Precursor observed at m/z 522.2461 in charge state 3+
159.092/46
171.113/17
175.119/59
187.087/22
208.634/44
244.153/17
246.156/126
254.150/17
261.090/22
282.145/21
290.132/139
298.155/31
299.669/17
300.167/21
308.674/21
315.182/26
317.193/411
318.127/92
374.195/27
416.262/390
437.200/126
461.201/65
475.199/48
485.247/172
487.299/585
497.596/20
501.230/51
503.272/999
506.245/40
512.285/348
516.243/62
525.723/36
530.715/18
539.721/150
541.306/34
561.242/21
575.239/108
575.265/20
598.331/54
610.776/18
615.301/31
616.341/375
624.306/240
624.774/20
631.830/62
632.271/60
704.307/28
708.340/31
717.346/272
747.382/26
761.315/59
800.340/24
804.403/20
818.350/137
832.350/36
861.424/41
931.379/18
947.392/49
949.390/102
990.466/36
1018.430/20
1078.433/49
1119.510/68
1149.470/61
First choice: MWKEEGGMEAVAAR (99%)
Mods: none | Calculated mass: 1563.7174 Da | Mass error: -0.6 ppm | Share of listed intensity explained: 64% | Bond coverage: 13 of 13 | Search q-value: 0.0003
Labelled peaks:
immonium W	159.092
int(AV)	171.113
y1	175.119
y4(2+)	208.634
y5(2+)	244.153
y2	246.156
int(ME)	261.090
a2	290.132
y6-H2O(2+)	299.669
y3-NH3	300.167
y6(2+)	308.674
int(WK)	315.182
y3	317.193
b2	318.127
y7(2+)	374.195
y4	416.262
b8(2+)	475.199
y5	487.299
precursor-H2O(3+)	516.243
b9-H2O(2+)	530.715
b9(2+)	539.721
b10(2+)	575.239
b4	575.265
y6-H2O	598.331
y12-H2O(2+)	615.301
y6	616.341
y12(2+)	624.306
b11(2+)	624.774
b5	704.307
y13-H2O(2+)	708.340
y13(2+)	717.346
y7	747.382
b7-H2O	800.340
y8	804.403
b7	818.350
y9	861.424
b8-H2O	931.379
b8	949.390
y10	990.466
b9	1078.433
y11	1119.510
b10	1149.470

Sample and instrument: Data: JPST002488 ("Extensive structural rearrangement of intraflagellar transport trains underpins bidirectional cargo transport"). The biological material was derived from Chlamydomonas reinhardtii. Deciliated cilia cross-linked in situ with 1 mM DSSO, acetone precipitated, reduced, alkylated, digested with trypsin/LysC, C18 desalted, fractionated by Superdex 30 size exclusion chromatography; Orbitrap Eclipse LC-MS with FAIMS at several compensation voltages. Sample conditions: strain: CC-4422 (dhc1b-3, mt+); genotype: dhc1b-3 temperature-sensitive dynein-2 heavy chain mutant; material: cilia; treatment: 34 °C for 10 hours, in situ DSSO cross-linking; medium: Tris-acetate-phosphate (TAP); extract: DSSO cross-linked peptides, size exclusion chromatography fraction; fraction: SEC B12. Digestion: trypsin. Spectra were acquired on Orbitrap Eclipse.